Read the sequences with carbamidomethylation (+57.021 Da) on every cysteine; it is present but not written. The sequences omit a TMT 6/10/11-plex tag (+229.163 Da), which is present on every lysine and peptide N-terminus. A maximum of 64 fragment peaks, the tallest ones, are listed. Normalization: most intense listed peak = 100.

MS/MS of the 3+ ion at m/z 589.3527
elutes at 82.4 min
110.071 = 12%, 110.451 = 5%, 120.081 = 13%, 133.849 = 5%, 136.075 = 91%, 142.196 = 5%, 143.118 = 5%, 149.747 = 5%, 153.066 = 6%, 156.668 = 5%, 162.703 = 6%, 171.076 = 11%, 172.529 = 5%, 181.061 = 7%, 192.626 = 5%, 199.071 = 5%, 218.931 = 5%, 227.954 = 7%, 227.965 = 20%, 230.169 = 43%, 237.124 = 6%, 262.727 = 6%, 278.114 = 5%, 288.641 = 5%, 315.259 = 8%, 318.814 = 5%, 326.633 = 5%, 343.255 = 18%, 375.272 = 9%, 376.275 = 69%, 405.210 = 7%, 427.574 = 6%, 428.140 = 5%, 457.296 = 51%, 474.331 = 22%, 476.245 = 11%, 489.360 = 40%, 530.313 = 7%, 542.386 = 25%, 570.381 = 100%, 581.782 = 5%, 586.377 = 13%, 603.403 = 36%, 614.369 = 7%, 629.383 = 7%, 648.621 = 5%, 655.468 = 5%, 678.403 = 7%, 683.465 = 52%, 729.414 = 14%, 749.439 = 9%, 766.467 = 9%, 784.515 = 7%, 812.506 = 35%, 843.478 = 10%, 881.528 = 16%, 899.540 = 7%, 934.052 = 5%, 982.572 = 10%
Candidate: INLLESTYNLK (99%)
Mods: only the fixed ones; Elemental formula: C75[13C]8H138N16[15N]2O23; Precursor mass error: -1.6 ppm; Matched intensity: 69%; Bond coverage: 10 of 10; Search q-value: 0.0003; Neutral mass: 1765.036 Da; Order not shown by the fragments: none
Fragment assignments:
| m/z | ion |
|---|---|
| 570.38 | b3+ |
| 136.08 | imm Y |
| 376.28 | y1+ |
| 683.47 | b4+ |
| 457.30 | b2+ |
| 230.17 | cleaved tag |
| 489.36 | y2+ |
| 603.40 | y3+ |
| 812.51 | b5+ |
| 542.39 | a3+ |
| 343.26 | b1+ |
| 881.53 | b6-H2O+ |
| 586.38 | y3-NH3+ |
| 982.57 | b7-H2O+ |
| 766.47 | y4+ |
| 749.44 | y4-NH3+ |
| 315.26 | a1+ |
| 899.54 | b6+ |
| 784.52 | a5+ |
| 278.11 | YN internal |
| 655.47 | a4+ |

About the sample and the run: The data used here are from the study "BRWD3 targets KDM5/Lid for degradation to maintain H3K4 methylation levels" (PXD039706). Taxonomy: Drosophila melanogaster. Recorded for this sample: material: embryos; time: 18-24 h after egg laying; extract: anti-HA immunoprecipitation; mixed conditions: BRWD3-HA IP and Oregon-R control IP, 3 replicates each. Peptides were produced with trypsin as the protease. Acquisition details: instrument Orbitrap Fusion, fragmentation HCD.